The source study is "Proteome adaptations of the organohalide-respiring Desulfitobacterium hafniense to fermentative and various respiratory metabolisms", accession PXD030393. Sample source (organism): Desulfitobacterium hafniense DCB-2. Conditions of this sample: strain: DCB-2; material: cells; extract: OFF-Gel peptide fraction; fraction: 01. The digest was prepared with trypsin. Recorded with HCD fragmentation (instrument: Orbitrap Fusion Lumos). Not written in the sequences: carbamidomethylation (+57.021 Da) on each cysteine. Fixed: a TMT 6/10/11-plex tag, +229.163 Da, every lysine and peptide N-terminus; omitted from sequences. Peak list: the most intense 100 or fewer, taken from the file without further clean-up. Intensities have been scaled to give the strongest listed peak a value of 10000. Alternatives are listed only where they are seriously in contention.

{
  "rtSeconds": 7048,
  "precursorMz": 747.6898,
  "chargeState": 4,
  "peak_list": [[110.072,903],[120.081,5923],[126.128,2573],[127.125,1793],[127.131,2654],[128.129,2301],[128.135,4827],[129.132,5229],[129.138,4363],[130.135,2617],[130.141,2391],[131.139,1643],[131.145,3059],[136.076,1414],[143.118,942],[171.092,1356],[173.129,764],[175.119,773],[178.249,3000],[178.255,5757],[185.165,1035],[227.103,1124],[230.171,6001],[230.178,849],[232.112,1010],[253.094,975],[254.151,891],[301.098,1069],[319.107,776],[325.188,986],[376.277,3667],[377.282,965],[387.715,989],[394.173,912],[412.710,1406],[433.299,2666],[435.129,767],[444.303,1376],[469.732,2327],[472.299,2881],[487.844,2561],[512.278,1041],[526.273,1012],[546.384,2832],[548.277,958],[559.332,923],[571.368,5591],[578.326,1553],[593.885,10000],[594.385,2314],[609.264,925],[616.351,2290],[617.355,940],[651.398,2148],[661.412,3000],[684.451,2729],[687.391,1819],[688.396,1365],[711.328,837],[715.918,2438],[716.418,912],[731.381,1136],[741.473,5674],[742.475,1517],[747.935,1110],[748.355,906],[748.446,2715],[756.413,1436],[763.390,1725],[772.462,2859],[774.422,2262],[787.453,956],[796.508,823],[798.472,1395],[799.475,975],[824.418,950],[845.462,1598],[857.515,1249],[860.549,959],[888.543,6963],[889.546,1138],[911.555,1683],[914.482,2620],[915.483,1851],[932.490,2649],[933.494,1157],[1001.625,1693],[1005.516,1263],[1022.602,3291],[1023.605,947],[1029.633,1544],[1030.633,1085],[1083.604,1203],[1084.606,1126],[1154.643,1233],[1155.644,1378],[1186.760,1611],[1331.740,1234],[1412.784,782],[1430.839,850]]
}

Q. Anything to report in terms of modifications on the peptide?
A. No reportable modification.

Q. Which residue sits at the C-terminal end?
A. The residue is lysine (K).

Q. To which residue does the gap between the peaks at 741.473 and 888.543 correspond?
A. Gap of 147.070 observed, consistent with residue mass 147.068 for phenylalanine (F).

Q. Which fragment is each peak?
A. 376.277 y1 +K; 487.844 y4^2 +QIK; 1186.760 y6 +PD; 593.885 y6^2; 651.398 y7^2 +D; 1430.839 y8 +E; 715.918 y8^2; 772.462 y9^2 +I; 857.515 y11^2 +GI; 472.299 b2 +EL; 571.368 b3 +V; 684.451 b4 +I; 741.473 b5 +G; 888.543 b6 +F; 1001.625 b7 +L; 1331.740 b11; 444.303 a2; 860.549 a6; 120.081 immonium F; 230.171 cleaved tag; 126.128 reporter ion; 127.125 reporter ion; 127.131 reporter ion; 128.129 reporter ion; 128.135 reporter ion; 129.132 reporter ion; 129.138 reporter ion; 130.135 reporter ion; 130.141 reporter ion; 131.139 reporter ion; 131.145 reporter ion; 377.282 y1 isotope; 594.385 y6^2 isotope; 716.418 y8^2 isotope; 742.475 b5 isotope; 889.546 b6 isotope

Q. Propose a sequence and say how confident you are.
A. ELVIGFLGSEGIIEDPDQIKK
Match probability: 98%

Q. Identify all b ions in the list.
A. b2, b3, b4, b5, b6, b7 and b11.

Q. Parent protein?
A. Sulfur carrier protein FdhD (fdhD, B8FZL9), residues 55 to 75.

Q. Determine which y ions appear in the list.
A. y1, y4, y6, y7, y8, y9 and y11.